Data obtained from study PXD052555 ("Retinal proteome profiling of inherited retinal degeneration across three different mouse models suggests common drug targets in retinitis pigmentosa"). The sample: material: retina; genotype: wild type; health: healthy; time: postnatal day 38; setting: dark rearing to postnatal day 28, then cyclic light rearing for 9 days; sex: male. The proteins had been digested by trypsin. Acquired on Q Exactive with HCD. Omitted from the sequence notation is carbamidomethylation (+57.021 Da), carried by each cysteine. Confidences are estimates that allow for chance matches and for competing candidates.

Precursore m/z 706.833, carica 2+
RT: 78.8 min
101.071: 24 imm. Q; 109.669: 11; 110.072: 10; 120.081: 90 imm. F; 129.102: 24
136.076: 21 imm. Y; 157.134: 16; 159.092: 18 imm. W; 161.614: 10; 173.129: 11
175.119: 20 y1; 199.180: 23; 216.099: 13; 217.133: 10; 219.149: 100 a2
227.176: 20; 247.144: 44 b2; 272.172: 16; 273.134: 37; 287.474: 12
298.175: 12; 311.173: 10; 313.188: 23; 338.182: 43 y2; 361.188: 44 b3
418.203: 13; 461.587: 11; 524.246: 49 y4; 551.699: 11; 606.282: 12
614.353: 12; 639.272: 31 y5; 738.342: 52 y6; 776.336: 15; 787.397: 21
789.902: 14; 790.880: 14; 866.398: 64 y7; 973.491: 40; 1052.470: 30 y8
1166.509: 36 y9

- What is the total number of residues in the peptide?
  11 residues.

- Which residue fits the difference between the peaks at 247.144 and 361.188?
  The difference is 114.044, which corresponds to asparagine (N), residue mass 114.043.

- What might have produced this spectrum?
  FVNWQVDGEYR
Confidence: near certain
Not ruled out: none

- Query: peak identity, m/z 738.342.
  Peak at m/z 738.342, assigned y6: the last 6 residues (VDGEYR), charge 1+.